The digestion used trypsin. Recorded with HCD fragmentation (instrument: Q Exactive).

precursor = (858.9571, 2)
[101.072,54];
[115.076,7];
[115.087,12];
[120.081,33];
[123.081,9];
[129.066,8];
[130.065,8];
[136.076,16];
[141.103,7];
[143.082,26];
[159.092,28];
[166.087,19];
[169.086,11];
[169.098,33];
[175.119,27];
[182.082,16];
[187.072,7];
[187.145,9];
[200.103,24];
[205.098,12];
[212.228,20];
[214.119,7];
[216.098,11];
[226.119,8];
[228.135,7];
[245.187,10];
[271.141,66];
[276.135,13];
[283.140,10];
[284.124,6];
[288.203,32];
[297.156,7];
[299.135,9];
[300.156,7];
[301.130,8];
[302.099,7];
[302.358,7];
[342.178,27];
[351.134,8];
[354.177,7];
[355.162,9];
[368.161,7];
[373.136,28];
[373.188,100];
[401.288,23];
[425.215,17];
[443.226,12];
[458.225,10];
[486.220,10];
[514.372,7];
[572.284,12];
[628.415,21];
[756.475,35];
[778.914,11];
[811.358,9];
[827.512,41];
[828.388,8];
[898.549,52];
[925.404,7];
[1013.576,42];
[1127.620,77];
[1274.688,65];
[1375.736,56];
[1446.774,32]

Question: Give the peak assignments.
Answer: 101.072 -> immonium Q; 115.087 -> a2; 120.081 -> immonium F; 143.082 -> b2; 175.119 -> y1; 187.072 -> DA internal; 200.103 -> AQ internal; 228.135 -> NL internal; 271.141 -> b3; 288.203 -> y2; 342.178 -> b4; 401.288 -> y3; 425.215 -> b5-H2O; 443.226 -> b5; 514.372 -> y4; 572.284 -> b6-H2O; 628.415 -> y5; 756.475 -> y6; 778.914 -> y14-H2O^2; 827.512 -> y7; 898.549 -> y8; 1013.576 -> y9; 1127.620 -> y10; 1274.688 -> y11; 1375.736 -> y12; 1446.774 -> y13

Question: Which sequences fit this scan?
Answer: AAQATFNDAAQNLILR, 0.99

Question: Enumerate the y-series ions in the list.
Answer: y1, y2, y3, y4, y5, y6, y7, y8, y9, y10, y11, y12 and y13.

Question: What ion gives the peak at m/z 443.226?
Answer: The ion observed at m/z 443.226 is b5. It represents the first 5 residues (AAQAT), charge 1+.

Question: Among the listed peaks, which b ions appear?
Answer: b2, b3, b4 and b5.

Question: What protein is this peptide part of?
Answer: TolC family outer membrane protein (JBK99_12875, A0A378KD96), residues 117 to 132 (shared; other genes: 1).